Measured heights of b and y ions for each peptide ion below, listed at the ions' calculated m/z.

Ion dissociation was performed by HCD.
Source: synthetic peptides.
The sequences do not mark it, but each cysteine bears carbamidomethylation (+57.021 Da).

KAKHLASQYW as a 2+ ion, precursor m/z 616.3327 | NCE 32
200.139 = 18% [b2]
205.097 = 100% [y1]
328.234 = 17% [b3]
368.160 = 98% [y2]
432.756 = 50% [b8^2]
465.293 = 8% [b4]
514.288 = 76% [b9^2]
578.377 = 34% [b5]
649.414 = 42% [b6]
736.446 = 22% [b7]
864.505 = 88% [b8]
904.431 = 13% [y7]
1027.568 = 70% [b9]
1032.526 = 8% [y8]
1103.563 = 11% [y9]

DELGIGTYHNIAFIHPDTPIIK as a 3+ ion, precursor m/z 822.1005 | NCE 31
147.113 = 43% [y1]
245.077 = 99% [b2]
260.197 = 26% [y2]
358.161 = 24% [b3]
392.234 = 5% [y7^2]
415.182 = 89% [b4]
460.764 = 22% [y8^2]
470.334 = 18% [y4]
528.266 = 14% [b5]
571.381 = 23% [y5]
585.288 = 5% [b6]
626.358 = 7% [y11^2]
686.336 = 11% [b7]
716.349 = 5% [b13^2]
739.922 = 6% [y13^2]
783.461 = 100% [y7]
808.451 = 28% [y14^2]
841.420 = 11% [b15^2]
889.983 = 11% [y15^2]
920.520 = 28% [y8]
940.507 = 9% [y16^2]
947.460 = 5% [b17^2]
969.018 = 58% [y17^2]
986.458 = 8% [b9]
997.984 = 8% [b18^2]
1025.560 = 10% [y18^2]
1033.604 = 10% [y9]
1046.510 = 8% [b19^2]
1054.070 = 27% [y19^2]
1103.052 = 19% [b20^2]
1110.612 = 12% [y20^2]
1159.594 = 7% [b21^2]
1180.672 = 10% [y10]
1251.710 = 17% [y11]
1284.622 = 7% [b12]
1431.690 = 13% [b13]
1544.774 = 14% [b14]

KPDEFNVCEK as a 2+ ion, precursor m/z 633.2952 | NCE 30
147.113 = 16% [y1]
226.155 = 23% [b2]
276.155 = 12% [y2]
341.182 = 9% [b3]
366.172 = 1% [b6^2]
415.706 = 1% [b7^2]
436.186 = 31% [y3]
470.225 = 5% [b4]
535.254 = 10% [y4]
560.242 = 4% [b9^2]
569.248 = 56% [y9^2]
617.293 = 6% [b5]
649.297 = 11% [y5]
731.336 = 10% [b6]
796.366 = 16% [y6]
830.404 = 20% [b7]
925.408 = 25% [y7]
990.435 = 12% [b8]
1040.435 = 45% [y8]
1119.478 = 16% [b9]
1137.488 = 100% [y9]

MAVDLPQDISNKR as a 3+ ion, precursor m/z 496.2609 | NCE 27
175.119 = 5% [y1]
203.085 = 41% [b2]
302.153 = 5% [b3]
309.190 = 2% [y5^2]
417.180 = 3% [b4]
417.257 = 1% [y3]
430.733 = 2% [y7^2]
479.259 = 100% [y8^2]
504.289 = 10% [y4]
530.264 = 2% [b5]
535.801 = 42% [y9^2]
593.315 = 44% [y10^2]
617.373 = 6% [y5]
642.849 = 77% [y11^2]
678.367 = 62% [y12^2]
732.400 = 10% [y6]
860.458 = 6% [y7]
957.511 = 28% [y8]
1070.595 = 1% [y9]
1185.622 = 2% [y10]

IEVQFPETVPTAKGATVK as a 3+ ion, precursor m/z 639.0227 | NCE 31
147.113 = 6% [y1]
243.134 = 91% [b2]
246.181 = 3% [y2]
342.202 = 13% [b3]
347.229 = 2% [y3]
388.237 = 1% [y8^2]
418.266 = 1% [y4]
436.764 = 22% [y9^2]
470.261 = 6% [b4]
475.287 = 7% [y5]
486.298 = 2% [y10^2]
536.822 = 4% [y11^2]
601.343 = 4% [y12^2]
603.382 = 5% [y6]
617.329 = 8% [b5]
649.869 = 79% [y13^2]
674.420 = 5% [y7]
714.382 = 5% [b6]
723.404 = 45% [y14^2]
775.467 = 5% [y8]
787.433 = 5% [y15^2]
836.967 = 9% [y16^2]
843.425 = 1% [b7]
872.520 = 100% [y9]
901.488 = 3% [y17^2]
944.472 = 2% [b8]
971.588 = 9% [y10]
1072.636 = 10% [y11]
1201.679 = 5% [y12]
1298.731 = 23% [y13]
1445.800 = 3% [y14]

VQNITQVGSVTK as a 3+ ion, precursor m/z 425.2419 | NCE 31
147.113 = 68% [y1]
228.134 = 93% [b2]
248.160 = 67% [y2]
342.177 = 100% [b3]
347.229 = 43% [y3]
455.261 = 40% [b4]
491.282 = 74% [y5]
590.351 = 57% [y6]
684.367 = 18% [b6]

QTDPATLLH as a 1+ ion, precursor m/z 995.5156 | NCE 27
156.077 = 50% [y1]
269.161 = 21% [y2]
382.245 = 10% [y3]
483.293 = 6% [y4]
614.278 = 73% [b6]
727.362 = 100% [b7]
840.446 = 17% [b8]

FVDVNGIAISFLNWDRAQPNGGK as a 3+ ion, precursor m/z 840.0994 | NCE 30
147.113 = 10% [y1]
247.144 = 37% [b2]
261.156 = 12% [y3]
362.171 = 100% [b3]
461.239 = 9% [b4]
472.251 = 63% [y5]
600.310 = 8% [y6]
678.344 = 7% [y12^2]
745.388 = 7% [b7]
751.879 = 6% [y13^2]
795.395 = 33% [y14^2]
827.448 = 12% [y8]
851.937 = 22% [y15^2]
887.455 = 72% [y16^2]
942.475 = 9% [y9]
943.997 = 15% [y17^2]
972.508 = 34% [y18^2]
1029.529 = 51% [y19^2]
1079.064 = 16% [y20^2]
1128.554 = 16% [y10]
1136.577 = 52% [y21^2]
1242.597 = 13% [y11]
1355.682 = 6% [y12]
1502.750 = 6% [y13]
1589.782 = 15% [y14]
1773.903 = 7% [y16]

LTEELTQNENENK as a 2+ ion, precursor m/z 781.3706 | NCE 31
147.113 = 23% [y1]
215.139 = 74% [b2]
261.156 = 7% [y2]
344.182 = 12% [b3]
473.224 = 9% [b4]
504.241 = 8% [y4]
609.784 = 75% [y10^2]
633.284 = 3% [y5]
747.327 = 14% [y6]
875.385 = 7% [y7]
976.433 = 27% [y8]
1089.517 = 10% [y9]
1218.560 = 100% [y10]
1347.602 = 31% [y11]

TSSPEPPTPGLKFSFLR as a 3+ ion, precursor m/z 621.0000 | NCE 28
175.119 = 1% [y1]
189.087 = 5% [b2]
276.119 = 1% [b3]
335.190 = 1% [y5^2]
373.172 = 1% [b4]
399.237 = 1% [y6^2]
502.214 = 2% [b5]
522.303 = 1% [y4]
532.816 = 4% [y9^2]
583.340 = 1% [y10^2]
631.866 = 6% [y11^2]
669.372 = 2% [y5]
680.393 = 100% [y12^2]
744.914 = 5% [y13^2]
793.440 = 20% [y14^2]
797.467 = 1% [y6]
836.956 = 8% [y15^2]
880.473 = 1% [y16^2]
1064.625 = 2% [y9]
1262.726 = 1% [y11]
1359.778 = 1% [y12]

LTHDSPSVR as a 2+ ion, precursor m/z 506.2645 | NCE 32
175.119 = 8% [y1]
215.139 = 3% [b2]
352.198 = 4% [b3]
399.199 = 100% [y7^2]
449.723 = 29% [y8^2]
458.272 = 13% [y4]
467.225 = 6% [b4]
545.304 = 46% [y5]
554.257 = 2% [b5]
660.331 = 62% [y6]
797.390 = 18% [y7]
898.438 = 4% [y8]

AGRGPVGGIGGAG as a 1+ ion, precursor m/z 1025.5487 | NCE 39
129.066 = 11% [b2]
147.076 = 13% [y2]
261.119 = 27% [y4]
285.167 = 100% [b3]
342.188 = 32% [b4]
374.203 = 6% [y5]
488.246 = 18% [y7]
538.310 = 11% [b6]
595.331 = 10% [b7]
652.353 = 11% [b8]
684.367 = 16% [y9]
741.389 = 19% [y10]
822.458 = 6% [b10]
879.480 = 5% [b11]
897.490 = 11% [y11]
950.517 = 6% [b12]

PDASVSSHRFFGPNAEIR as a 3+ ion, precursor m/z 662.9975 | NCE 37
175.119 = 66% [y1]
213.087 = 100% [b2]
284.124 = 71% [b3]
288.203 = 36% [y2]
371.156 = 17% [b4]
470.225 = 6% [b5]
488.283 = 5% [y4]
603.823 = 9% [y10^2]
616.296 = 6% [b11^2]
699.378 = 13% [y6]
715.868 = 19% [y12^2]
756.400 = 25% [y7]
759.384 = 71% [y13^2]
808.918 = 21% [y14^2]
852.434 = 37% [y15^2]
887.953 = 62% [y16^2]
903.468 = 14% [y8]
937.449 = 11% [b9]
945.466 = 65% [y17^2]
1050.537 = 16% [y9]